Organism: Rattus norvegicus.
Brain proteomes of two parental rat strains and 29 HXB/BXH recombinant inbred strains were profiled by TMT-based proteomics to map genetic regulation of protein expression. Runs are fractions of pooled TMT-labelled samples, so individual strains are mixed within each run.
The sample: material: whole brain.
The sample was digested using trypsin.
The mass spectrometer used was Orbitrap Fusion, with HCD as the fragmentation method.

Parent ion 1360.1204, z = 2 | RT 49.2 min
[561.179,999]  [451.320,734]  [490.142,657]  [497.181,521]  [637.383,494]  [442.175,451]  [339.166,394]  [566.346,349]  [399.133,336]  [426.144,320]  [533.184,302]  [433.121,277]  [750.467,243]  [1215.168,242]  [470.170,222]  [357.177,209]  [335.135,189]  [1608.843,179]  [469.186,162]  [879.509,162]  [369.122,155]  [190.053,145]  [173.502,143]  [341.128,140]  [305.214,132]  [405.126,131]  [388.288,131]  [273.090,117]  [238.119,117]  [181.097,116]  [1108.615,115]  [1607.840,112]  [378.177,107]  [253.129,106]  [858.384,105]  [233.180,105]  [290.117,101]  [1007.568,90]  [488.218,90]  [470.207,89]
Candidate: (ac)-M(ox)MC(cam)GAPSATM(ox)PATTETQEIADK(tmtpro) 60%; else (ac)-M(ox)M(ox)C(cam)GAPSATMPATTETQEIADK(tmtpro) 20%; else (ac)-MM(ox)C(cam)GAPSATM(ox)PATTETQEIADK(tmtpro) 5%
From protein: Cystatin-B (Cstb, P01041) | Species: Rattus norvegicus
Explained peaks for the leading candidate: 451.320 y1 | 637.383 y3 | 566.346 y2 | 750.467 y4 | 357.177 PSAT internal | 1608.843 y12 isotope | 879.509 y5 | 190.053 b1 | 305.214 cleaved tag | 1108.615 y7 | 1607.840 y12 | 1007.568 y6